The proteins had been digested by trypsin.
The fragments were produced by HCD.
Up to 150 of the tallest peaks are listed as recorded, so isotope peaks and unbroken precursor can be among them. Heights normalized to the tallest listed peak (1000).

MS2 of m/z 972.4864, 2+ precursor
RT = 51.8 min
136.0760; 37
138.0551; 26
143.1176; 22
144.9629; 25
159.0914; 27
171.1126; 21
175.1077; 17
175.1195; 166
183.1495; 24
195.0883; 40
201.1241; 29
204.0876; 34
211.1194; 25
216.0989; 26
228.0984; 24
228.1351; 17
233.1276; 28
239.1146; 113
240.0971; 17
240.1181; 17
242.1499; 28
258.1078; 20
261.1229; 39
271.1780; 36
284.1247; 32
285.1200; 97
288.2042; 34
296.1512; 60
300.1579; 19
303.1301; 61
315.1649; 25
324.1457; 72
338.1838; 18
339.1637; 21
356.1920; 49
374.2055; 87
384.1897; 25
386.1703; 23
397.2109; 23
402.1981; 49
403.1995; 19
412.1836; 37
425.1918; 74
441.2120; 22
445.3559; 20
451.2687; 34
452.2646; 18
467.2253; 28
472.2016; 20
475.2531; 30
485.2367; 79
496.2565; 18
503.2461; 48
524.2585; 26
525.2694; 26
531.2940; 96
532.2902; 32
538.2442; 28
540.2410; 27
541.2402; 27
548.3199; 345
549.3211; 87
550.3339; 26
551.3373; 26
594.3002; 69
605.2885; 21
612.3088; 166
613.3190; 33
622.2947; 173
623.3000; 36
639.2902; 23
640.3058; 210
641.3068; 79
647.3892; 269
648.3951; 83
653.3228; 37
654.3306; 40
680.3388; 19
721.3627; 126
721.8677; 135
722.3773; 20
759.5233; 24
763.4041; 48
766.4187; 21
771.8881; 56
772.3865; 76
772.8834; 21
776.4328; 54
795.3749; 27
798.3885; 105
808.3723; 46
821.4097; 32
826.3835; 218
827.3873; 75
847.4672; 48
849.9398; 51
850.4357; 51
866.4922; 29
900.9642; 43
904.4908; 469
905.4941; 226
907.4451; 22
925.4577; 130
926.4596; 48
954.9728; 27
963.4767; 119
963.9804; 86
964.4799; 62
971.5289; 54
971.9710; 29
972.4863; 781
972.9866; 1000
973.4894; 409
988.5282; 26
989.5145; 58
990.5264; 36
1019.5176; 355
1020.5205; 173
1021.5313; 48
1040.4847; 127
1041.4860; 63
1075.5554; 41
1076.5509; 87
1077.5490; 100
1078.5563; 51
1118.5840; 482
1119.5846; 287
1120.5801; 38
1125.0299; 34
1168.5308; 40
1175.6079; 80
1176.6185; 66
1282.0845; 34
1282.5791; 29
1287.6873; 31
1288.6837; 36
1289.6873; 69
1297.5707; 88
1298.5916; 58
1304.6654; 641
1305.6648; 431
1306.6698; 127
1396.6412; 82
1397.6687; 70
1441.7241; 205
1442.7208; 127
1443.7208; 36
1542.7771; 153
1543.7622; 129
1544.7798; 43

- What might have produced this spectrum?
  1. SGTGVTHWVDGAEVPYLR [99%]

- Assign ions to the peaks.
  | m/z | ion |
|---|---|
| 136.0760 | imm Y |
| 159.0914 | imm W |
| 175.1195 | y1 |
| 201.1241 | internal VT |
| 211.1194 | internal TH-CO |
| 216.0989 | internal GTG |
| 228.0984 | b3-H2O |
| 233.1276 | internal PY-CO |
| 239.1146 | internal TH |
| 240.0971 | internal GAE-H2O |
| 240.1181 | internal TH isotope |
| 258.1078 | internal GAE |
| 261.1229 | internal PY |
| 271.1780 | y2-NH3 |
| 285.1200 | b4-H2O |
| 288.2042 | y2 |
| 296.1512 | internal HW-CO |
| 300.1579 | internal AEV |
| 303.1301 | b4 |
| 315.1649 | internal GTGV |
| 324.1457 | internal HW |
| 338.1838 | internal VTH |
| 374.2055 | a5 |
| 384.1897 | b5-H2O |
| 397.2109 | internal AEVP |
| 402.1981 | b5 |
| 403.1995 | b5 isotope |
| 425.1918 | internal THW |
| 451.2687 | y3 |
| 475.2531 | a6 |
| 485.2367 | b6-H2O |
| 503.2461 | b6 |
| 524.2585 | internal VTHW |
| 531.2940 | y4-NH3 |
| 538.2442 | internal HWVD |
| 548.3199 | y4 |
| 549.3211 | y4 isotope |
| 612.3088 | a7 |
| 622.2947 | b7-H2O |
| 623.3000 | b7-H2O isotope |
| 640.3058 | b7 |
| 641.3068 | b7 isotope |
| 647.3892 | y5 |
| 648.3951 | y5 isotope |
| 721.3627 | y12 2+ |
| 721.8677 | y12 2+ isotope |
| 771.8881 | y13 2+ |
| 772.3865 | y13 2+ isotope |
| 772.8834 | y13 2+ 2nd isotope |
| 776.4328 | y6 |
| 798.3885 | a8 |
| 808.3723 | b8-H2O |
| 826.3835 | b8 |
| 827.3873 | b8 isotope |
| 847.4672 | y7 |
| 849.9398 | y15 2+ |
| 850.4357 | y15 2+ isotope |
| 904.4908 | y8 |
| 905.4941 | y8 isotope |
| 907.4451 | b9-H2O |
| 925.4577 | b9 |
| 926.4596 | b9 isotope |
| 963.4767 | prec-H2O 2+ |
| 963.9804 | prec-H2O 2+ isotope |
| 964.4799 | prec-H2O 2+ 2nd isotope |
| 972.4863 | prec 2+ |
| 972.9866 | prec 2+ isotope |
| 973.4894 | prec 2+ 2nd isotope |
| 1019.5176 | y9 |
| 1020.5205 | y9 isotope |
| 1021.5313 | y9 2nd isotope |
| 1040.4847 | b10 |
| 1041.4860 | b10 isotope |
| 1118.5840 | y10 |
| 1119.5846 | y10 isotope |
| 1120.5801 | y10 2nd isotope |
| 1168.5308 | b12 |
| 1297.5707 | b13 |
| 1304.6654 | y11 |
| 1305.6648 | y11 isotope |
| 1306.6698 | y11 2nd isotope |
| 1396.6412 | b14 |
| 1441.7241 | y12 |
| 1442.7208 | y12 isotope |
| 1443.7208 | y12 2nd isotope |
| 1542.7771 | y13 |

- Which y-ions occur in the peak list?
  y1, y2, y3, y4, y5, y6, y7, y8, y9, y10, y11, y12, y13 and y15.